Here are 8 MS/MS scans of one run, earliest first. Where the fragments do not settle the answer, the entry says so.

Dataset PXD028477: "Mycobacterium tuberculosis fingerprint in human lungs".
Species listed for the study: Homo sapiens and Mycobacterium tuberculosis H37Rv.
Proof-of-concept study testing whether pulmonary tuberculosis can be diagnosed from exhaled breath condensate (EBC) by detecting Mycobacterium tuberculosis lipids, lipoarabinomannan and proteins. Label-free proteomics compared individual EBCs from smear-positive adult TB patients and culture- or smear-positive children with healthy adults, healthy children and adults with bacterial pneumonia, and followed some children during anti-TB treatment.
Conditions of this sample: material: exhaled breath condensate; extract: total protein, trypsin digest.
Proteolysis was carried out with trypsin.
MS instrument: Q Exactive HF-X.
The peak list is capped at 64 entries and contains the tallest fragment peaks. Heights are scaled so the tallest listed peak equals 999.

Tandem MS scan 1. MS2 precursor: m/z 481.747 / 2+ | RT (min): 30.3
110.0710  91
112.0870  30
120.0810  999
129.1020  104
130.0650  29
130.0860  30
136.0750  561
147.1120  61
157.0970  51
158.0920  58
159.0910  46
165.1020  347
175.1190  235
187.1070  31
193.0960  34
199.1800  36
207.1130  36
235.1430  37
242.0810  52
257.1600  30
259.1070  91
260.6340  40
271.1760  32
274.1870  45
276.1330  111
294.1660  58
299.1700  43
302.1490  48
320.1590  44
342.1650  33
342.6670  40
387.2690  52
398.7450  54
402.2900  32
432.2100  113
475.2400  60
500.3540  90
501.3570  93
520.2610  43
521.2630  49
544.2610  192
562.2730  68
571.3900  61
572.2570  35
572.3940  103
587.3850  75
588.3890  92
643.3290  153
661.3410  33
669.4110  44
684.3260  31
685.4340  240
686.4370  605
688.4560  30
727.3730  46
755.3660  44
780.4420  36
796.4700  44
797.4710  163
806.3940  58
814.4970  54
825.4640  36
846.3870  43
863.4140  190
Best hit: VGYVS[-18.0106]GWGR [90%]
Elemental formula: C45H63N13O11
Protein: Haptoglobin (HP, P00738)
Peaks accounted for:
y1: 175.1190
y4: 475.2400
y5: 544.2610
y6: 643.3290
y7: 806.3940
y8: 863.4140
y8(2+): 432.2100
b2: 157.0970
b3: 320.1590
y1-NH3: 158.0920
y8-NH3: 846.3870
b3-H2O: 302.1490
a2: 129.1020
immonium R-NH3: 112.0870
immonium Y: 136.0750
immonium W: 159.0910

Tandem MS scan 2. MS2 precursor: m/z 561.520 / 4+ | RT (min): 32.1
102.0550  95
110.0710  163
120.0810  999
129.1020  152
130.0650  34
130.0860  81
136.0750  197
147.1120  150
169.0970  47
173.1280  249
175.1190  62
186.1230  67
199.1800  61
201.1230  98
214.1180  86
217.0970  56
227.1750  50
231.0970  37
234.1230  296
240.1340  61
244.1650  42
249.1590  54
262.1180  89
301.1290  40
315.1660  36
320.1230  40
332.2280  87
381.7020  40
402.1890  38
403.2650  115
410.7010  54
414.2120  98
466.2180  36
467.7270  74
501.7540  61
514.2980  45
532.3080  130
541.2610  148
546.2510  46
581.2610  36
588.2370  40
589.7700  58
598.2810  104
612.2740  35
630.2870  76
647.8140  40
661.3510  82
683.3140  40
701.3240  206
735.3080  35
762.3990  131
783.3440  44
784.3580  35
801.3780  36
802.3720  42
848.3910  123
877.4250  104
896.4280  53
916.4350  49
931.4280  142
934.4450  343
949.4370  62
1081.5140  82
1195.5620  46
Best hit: LYHSEAFTVNFGDTEEAK[+57.0215]K [90%]
Elemental formula: C100H147N25O34
Protein: Alpha-1-antitrypsin (SERPINA1, P01009)
Peaks accounted for:
y1: 147.1120
y2: 332.2280
y3: 403.2650
y4: 532.3080
y5: 661.3510
y6: 762.3990
y6(2+): 381.7020
y7: 877.4250
y8: 934.4450
y8(2+): 467.7270
y9: 1081.5140
y9(2+): 541.2610
y10: 1195.5620
y10(2+): 598.2810
y11(2+): 647.8140
b3: 414.2120
b5: 630.2870
b6: 701.3240
b7: 848.3910
b8: 949.4370
y1-H2O: 129.1020
y1-NH3: 130.0860
y4-H2O: 514.2980
y8-H2O: 916.4350
y10-NH3(2+): 589.7700
b5-H2O: 612.2740
b6-H2O: 683.3140
b8-H2O: 931.4280
b8-H2O(2+): 466.2180
b14-NH3(2+): 783.3440
a2: 249.1590
int. TV-CO: 173.1280
int. VN-CO: 186.1230
int. TV: 201.1230
int. VN: 214.1180
int. TE: 231.0970
int. NF-CO: 234.1230
int. NF: 262.1180
int. YH: 301.1290
int. TVN: 315.1660
int. FGD: 320.1230
immonium E: 102.0550
immonium H: 110.0710
immonium F: 120.0810
immonium Y: 136.0750

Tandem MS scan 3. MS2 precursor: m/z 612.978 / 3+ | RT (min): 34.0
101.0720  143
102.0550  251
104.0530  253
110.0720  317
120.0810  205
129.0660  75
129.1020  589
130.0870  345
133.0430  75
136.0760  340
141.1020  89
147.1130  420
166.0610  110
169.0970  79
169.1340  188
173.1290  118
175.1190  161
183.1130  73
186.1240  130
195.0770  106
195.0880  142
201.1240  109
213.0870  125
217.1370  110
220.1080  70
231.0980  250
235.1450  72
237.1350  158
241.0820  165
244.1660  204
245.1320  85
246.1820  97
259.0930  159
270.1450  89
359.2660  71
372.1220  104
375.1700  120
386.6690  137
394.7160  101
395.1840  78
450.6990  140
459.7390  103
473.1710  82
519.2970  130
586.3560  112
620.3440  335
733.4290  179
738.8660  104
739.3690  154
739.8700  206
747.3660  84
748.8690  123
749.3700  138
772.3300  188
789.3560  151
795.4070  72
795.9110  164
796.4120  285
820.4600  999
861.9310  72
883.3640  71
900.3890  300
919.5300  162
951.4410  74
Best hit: EEMTK[+57.0215]NQVSLTC[+57.0215]LVK [70%]
Peaks accounted for:
y1: 147.1130
y2: 246.1820
y3: 359.2660
y4: 519.2970
y5: 620.3440
y6: 733.4290
y7: 820.4600
y8: 919.5300
b2: 259.0930
y1-H2O: 129.1020
y1-NH3: 130.0870
b2-H2O: 241.0820
b3-H2O: 372.1220
b4-H2O: 473.1710
b6-H2O: 772.3300
b6-H2O(2+): 386.6690
b7-H2O: 900.3890
b7-H2O(2+): 450.6990
a1: 102.0550
a2: 231.0980
int. SL-CO: 173.1290
int. SL-H2O: 183.1130
int. SL: 201.1240
int. LTC[+57.0215]: 375.1700
immonium Q: 101.0720
immonium M: 104.0530
immonium C(cam): 133.0430

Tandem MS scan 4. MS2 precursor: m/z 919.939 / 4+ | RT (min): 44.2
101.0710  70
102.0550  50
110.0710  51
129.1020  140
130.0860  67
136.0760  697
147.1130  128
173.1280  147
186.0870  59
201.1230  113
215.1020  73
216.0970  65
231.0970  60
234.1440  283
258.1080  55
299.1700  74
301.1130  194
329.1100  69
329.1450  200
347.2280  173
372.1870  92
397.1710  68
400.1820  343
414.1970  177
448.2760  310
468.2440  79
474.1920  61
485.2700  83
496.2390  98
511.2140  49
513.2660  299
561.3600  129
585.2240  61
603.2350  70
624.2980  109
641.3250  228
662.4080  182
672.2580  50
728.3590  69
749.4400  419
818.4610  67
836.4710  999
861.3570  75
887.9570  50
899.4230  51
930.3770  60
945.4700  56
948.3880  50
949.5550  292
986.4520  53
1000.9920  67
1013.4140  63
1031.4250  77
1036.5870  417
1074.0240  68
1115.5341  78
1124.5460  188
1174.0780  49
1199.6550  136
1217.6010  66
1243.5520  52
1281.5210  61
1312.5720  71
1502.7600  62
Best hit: VDNALQSGNSQESVTEQDSK[+57.0215]DSTYSLSSTLTLSK [70%]
Peaks accounted for:
y1: 147.1130
y2: 234.1440
y3: 347.2280
y4: 448.2760
y5: 561.3600
y6: 662.4080
y7: 749.4400
y8: 836.4710
y9: 949.5550
y10: 1036.5870
y11: 1199.6550
y14: 1502.7600
y16(2+): 887.9570
y17(2+): 945.4700
y19(2+): 1074.0240
y20(2+): 1124.5460
y21(2+): 1174.0780
y22(2+): 1217.6010
b2: 215.1020
b3: 329.1450
b4: 400.1820
b5: 513.2660
b6: 641.3250
b7: 728.3590
b9: 899.4230
b10: 986.4520
b12: 1243.5520
y1-H2O: 129.1020
y1-NH3: 130.0860
y8-H2O: 818.4610
y18-NH3(2+): 1000.9920
y20-H2O(2+): 1115.5341
b5-NH3: 496.2390
b6-NH3: 624.2980
b13-H2O: 1312.5720
a4: 372.1870
a5: 485.2700
int. VT-CO: 173.1280
int. NA: 186.0870
int. VT: 201.1230
int. QS: 216.0970
int. TE: 231.0970
int. QE: 258.1080
int. NAL: 299.1700
int. DNA: 301.1130
int. DNAL: 414.1970
immonium Q: 101.0710
immonium E: 102.0550
immonium Y: 136.0760

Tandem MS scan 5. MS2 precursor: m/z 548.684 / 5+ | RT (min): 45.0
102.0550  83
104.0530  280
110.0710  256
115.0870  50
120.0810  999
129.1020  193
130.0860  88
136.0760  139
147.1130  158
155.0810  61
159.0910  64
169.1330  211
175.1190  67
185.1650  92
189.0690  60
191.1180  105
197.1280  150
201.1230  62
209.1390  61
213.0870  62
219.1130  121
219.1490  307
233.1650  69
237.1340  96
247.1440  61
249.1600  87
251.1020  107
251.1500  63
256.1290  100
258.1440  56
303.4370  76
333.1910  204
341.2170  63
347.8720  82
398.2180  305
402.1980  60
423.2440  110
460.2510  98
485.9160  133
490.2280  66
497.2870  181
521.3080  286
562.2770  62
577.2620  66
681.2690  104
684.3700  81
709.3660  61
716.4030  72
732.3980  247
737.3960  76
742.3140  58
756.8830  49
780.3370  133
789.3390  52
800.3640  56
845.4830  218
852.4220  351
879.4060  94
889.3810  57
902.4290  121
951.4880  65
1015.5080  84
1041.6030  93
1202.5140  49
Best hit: FLHVPDTFEGHFDGVPVISK[+57.0215]GQQK [40%]
Peaks accounted for:
y1: 147.1130
y4: 460.2510
y6: 732.3980
y7: 845.4830
y7(2+): 423.2440
y9: 1041.6030
y9(2+): 521.3080
y9(3+): 347.8720
b3: 398.2180
b4: 497.2870
b6: 709.3660
b14(2+): 800.3640
y1-H2O: 129.1020
y1-NH3: 130.0860
y2-NH3: 258.1440
a2: 233.1650
int. VP-CO: 169.1330
int. VP: 197.1280
int. IS: 201.1230
int. HV-CO: 209.1390
int. PD: 213.0870
int. HV: 237.1340
int. LH: 251.1500
immonium E: 102.0550
immonium H: 110.0710
immonium F: 120.0810

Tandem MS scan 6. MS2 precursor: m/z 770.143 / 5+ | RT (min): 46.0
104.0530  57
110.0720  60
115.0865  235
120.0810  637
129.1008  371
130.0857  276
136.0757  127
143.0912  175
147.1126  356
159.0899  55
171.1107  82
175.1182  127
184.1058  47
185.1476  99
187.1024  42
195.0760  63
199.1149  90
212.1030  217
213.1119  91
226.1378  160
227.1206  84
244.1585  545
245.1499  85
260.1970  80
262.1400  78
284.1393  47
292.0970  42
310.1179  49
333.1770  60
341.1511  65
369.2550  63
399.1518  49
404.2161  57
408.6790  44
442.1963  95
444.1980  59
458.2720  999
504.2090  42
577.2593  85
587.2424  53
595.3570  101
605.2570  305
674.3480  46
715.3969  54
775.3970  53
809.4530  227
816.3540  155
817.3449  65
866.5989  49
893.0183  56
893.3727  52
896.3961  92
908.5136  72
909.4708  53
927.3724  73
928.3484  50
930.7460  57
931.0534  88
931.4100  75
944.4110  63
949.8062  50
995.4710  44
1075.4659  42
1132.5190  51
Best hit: TPENYPNAGLTM[+15.9949]NYCRNPDADKGPWCFTTDPSVR [55%]; TPENYPNAGLTMNYCRNPDADKGPW[+15.9949]CFTTDPSVR [25%]; TPENYPNAGLTMNYCRNPDADKGP[+15.9949]WCFTTDPSVR [5%]; TPENYPNAGLTMNYCRNP[+15.9949]DADKGPWCFTTDPSVR [5%]
Protein: Plasminogen (PLG, P00747)
Peaks accounted for under the best match:
y1: 175.1182
y4: 458.2720
y6: 674.3480
y7: 775.3970
y24(3+): 930.7460
b4: 442.1963
b5: 605.2570
b7: 816.3540
b9: 944.4110
b5-H2O: 587.2424
b19-H2O(2+): 1075.4659
a2: 171.1107
a5: 577.2593
int. PDAD: 399.1518
int. PENY: 504.2090
immonium M: 104.0530
immonium F: 120.0810
immonium Y: 136.0757
immonium W: 159.0899

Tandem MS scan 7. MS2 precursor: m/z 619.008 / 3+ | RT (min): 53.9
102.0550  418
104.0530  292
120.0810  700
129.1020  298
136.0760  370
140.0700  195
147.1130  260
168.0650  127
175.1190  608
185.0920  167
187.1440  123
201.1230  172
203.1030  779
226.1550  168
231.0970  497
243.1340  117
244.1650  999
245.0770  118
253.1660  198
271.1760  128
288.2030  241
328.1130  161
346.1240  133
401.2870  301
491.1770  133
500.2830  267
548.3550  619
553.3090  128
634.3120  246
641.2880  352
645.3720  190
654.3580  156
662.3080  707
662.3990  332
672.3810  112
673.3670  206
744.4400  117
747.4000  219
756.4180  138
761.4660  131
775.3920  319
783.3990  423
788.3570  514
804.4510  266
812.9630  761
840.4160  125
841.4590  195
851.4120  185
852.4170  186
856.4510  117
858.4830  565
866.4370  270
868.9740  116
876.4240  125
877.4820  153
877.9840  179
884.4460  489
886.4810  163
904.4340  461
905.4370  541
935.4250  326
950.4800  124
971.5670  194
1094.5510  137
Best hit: no reliable match

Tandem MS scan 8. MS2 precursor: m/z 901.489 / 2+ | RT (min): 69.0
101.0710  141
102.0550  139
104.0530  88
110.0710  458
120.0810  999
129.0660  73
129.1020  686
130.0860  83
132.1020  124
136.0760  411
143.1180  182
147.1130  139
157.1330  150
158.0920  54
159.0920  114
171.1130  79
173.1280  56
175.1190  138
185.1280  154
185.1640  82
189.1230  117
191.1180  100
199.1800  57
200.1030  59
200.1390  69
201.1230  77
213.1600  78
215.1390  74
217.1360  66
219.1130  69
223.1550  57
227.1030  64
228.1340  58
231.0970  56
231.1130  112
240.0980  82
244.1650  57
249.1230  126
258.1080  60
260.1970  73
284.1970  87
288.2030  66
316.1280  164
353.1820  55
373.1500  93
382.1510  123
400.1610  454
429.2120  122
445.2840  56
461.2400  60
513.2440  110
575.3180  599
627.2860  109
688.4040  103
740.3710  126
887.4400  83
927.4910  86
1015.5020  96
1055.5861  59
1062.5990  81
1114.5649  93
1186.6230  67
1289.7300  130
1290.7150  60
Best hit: DFHINLFQVLPW[+31.9898]LK [90%]
Elemental formula: C88H128N20O21
Protein: Complement factor B (CFB, P00751)
Peaks accounted for:
y1: 147.1130
y2: 260.1970
y4: 575.3180
y5: 688.4040
y8: 1062.5990
y10: 1289.7300
b3: 400.1610
b4: 513.2440
b5: 627.2860
b6: 740.3710
b7: 887.4400
b8: 1015.5020
b9: 1114.5649
y1-H2O: 129.1020
y1-NH3: 130.0860
y3-NH3: 461.2400
b3-H2O: 382.1510
int. VL-CO: 185.1640
int. IN-CO: 200.1390
int. VL: 213.1600
int. IN: 228.1340
int. PW[+31.9898]: 316.1280
int. LPW[+31.9898]: 429.2120
immonium Q: 101.0710
immonium H: 110.0710
immonium F: 120.0810
immonium W: 159.0920